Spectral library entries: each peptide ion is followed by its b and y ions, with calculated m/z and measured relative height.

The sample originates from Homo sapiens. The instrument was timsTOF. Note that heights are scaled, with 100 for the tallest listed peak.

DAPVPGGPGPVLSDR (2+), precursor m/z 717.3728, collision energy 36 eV
377.178 = 100 y3 / 840.457 = 96 y8 / 845.415 = 93 b10 / 284.124 = 90 b3 / 897.479 = 84 y9 /
743.405 = 79 y7 / 686.383 = 69 y6 / 1051.553 = 67 y11 / 383.193 = 55 b4 / 490.262 = 38 y4 /
748.362 = 33 b9 / 954.500 = 33 y10

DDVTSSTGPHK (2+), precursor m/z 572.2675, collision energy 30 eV
438.246 = 100 y4 / 539.294 = 71 y5 / 284.172 = 66 y2 / 814.405 = 58 y8 / 431.177 = 53 b4 /
381.224 = 32 y3 / 713.358 = 32 y7 / 913.474 = 29 y9 / 1028.501 = 28 y10 / 330.130 = 23 b3 /
231.061 = 22 b2 / 997.422 = 22 b10 / 626.326 = 18 y6

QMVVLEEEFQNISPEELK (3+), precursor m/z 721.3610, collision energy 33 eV
702.367 = 100 y6 / 465.251 = 51 y8 2+ / 602.814 = 47 y10 2+ / 260.106 = 44 b2 / 458.243 = 41 b4 /
700.370 = 30 b6 / 260.197 = 27 y2 / 571.327 = 27 b5 / 929.494 = 27 y8 / 615.335 = 26 y5 /
1057.552 = 25 y9 / 389.239 = 23 y3 / 815.451 = 20 y7 / 359.175 = 20 b3 / 1105.523 = 20 b9 /
958.455 = 15 b8 / 1233.582 = 13 b10 / 1333.663 = 11 y11 / 829.412 = 10 b7 / 1204.621 = 9 y10

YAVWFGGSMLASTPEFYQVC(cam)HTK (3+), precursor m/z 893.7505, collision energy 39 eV
1173.538 = 100 y20 2+ / 1080.498 = 68 y19 2+ / 520.255 = 63 b4 / 1006.964 = 55 y18 2+ / 667.324 = 47 b5 /
334.176 = 44 b3 / 541.758 = 41 y8 2+ / 978.453 = 41 y17 2+ / 1223.072 = 38 y21 2+ / 949.942 = 32 y16 2+ /
468.224 = 31 y7 2+ / 235.108 = 31 b2 / 840.906 = 30 y14 2+ / 545.250 = 29 y4 / 654.806 = 28 y10 2+ /
1082.509 = 27 y8 / 772.377 = 26 y6 / 724.345 = 25 b6 / 248.160 = 24 y2 / 781.367 = 23 b7 /
1216.546 = 23 b21 2+ / 906.426 = 21 y15 2+ / 1308.604 = 21 y10 / 935.440 = 21 y7 / 784.364 = 20 y13 2+ /
644.318 = 19 y5 / 748.846 = 17 y12 2+ / 1409.652 = 17 y11 / 999.439 = 14 b9 / 1496.684 = 13 y12 /
705.330 = 13 y11 2+ / 1211.551 = 12 y9 / 385.219 = 11 y3 / 1680.805 = 11 y14 / 1258.590 = 11 y22 2+ /
868.399 = 10 b8 / 1183.560 = 8 b11 / 1112.523 = 8 b10 / 1567.721 = 8 y13 / 1270.593 = 7 b12

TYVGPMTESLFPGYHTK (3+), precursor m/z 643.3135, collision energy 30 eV
364.187 = 100 b3 / 605.304 = 84 y5 / 782.877 = 79 y14 2+ / 832.411 = 71 y15 2+ / 425.216 = 61 y7 2+ /
702.357 = 54 y6 / 265.118 = 49 b2 / 1049.542 = 44 y9 / 1178.584 = 44 y10 / 421.208 = 37 b4 /
385.219 = 35 y3 / 1410.672 = 34 y12 / 849.425 = 33 y7 / 640.320 = 31 y11 2+ / 1079.508 = 31 b10 /
962.509 = 27 y8 / 966.424 = 25 b9 / 1279.632 = 25 y11 / 649.301 = 24 b6

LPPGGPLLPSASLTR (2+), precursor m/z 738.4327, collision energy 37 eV
745.461 = 100 b8 / 1265.721 = 78 y13 / 632.377 = 70 b7 / 1168.668 = 45 y12 / 844.489 = 44 y8 /
1362.774 = 44 y14 / 422.240 = 38 b5 / 957.573 = 38 y9 / 1054.625 = 31 y10 / 1000.583 = 29 b11 /
1111.647 = 29 y11 / 731.405 = 22 y7

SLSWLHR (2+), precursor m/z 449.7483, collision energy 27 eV
698.373 = 100 y5 / 611.341 = 56 y4 / 288.155 = 42 b3 / 425.262 = 36 y3 / 587.319 = 31 b5 /
312.178 = 26 y2 / 811.457 = 26 y6

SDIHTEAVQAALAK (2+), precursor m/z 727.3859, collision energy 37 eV
473.308 = 100 y5 / 554.257 = 99 b5 / 453.209 = 98 b4 / 771.472 = 96 y8 / 1001.563 = 83 y10 /
981.464 = 75 b9 / 700.435 = 70 y7 / 601.367 = 68 y6 / 754.337 = 66 b7 / 683.299 = 57 b6 /
900.515 = 56 y9 / 218.150 = 53 y2 / 1123.538 = 46 b11 / 853.405 = 41 b8

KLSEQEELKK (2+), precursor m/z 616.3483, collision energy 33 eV
990.510 = 100 y8 / 646.377 = 74 y5 / 458.261 = 67 b4 / 1103.594 = 65 y9 / 388.292 = 60 y3 /
242.186 = 55 b2 / 957.489 = 36 b8 / 844.405 = 33 b7 / 715.362 = 32 b6 / 774.436 = 27 y6 /
586.320 = 26 b5 / 1085.584 = 26 b9

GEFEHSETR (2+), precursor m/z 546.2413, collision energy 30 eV
629.300 = 100 y5 / 492.241 = 77 y4 / 917.364 = 65 b8 / 334.140 = 62 b3 / 687.273 = 61 b6 /
816.316 = 51 b7 / 758.343 = 38 y6 / 905.411 = 36 y7 / 600.241 = 26 b5

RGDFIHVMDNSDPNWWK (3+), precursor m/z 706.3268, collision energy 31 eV
636.793 = 100 b11 2+ / 363.688 = 85 b6 2+ / 694.307 = 75 b12 2+ / 985.934 = 58 b16 2+ / 329.157 = 46 b3 /
892.894 = 44 b15 2+ / 413.222 = 42 b7 2+ / 536.256 = 41 b9 2+ / 589.309 = 38 b5 / 845.394 = 38 y6 /
1292.536 = 36 y10 / 764.836 = 36 y12 2+ / 696.306 = 33 y11 2+ / 730.367 = 33 y5 / 932.426 = 32 y7 /
1161.496 = 27 y9 / 1046.469 = 23 y8 / 1071.504 = 22 b9 / 478.742 = 22 b8 2+ / 799.854 = 22 b14 2+ /
476.225 = 19 b4 / 726.368 = 17 b6 / 1391.605 = 14 y11 / 593.277 = 9 b10 2+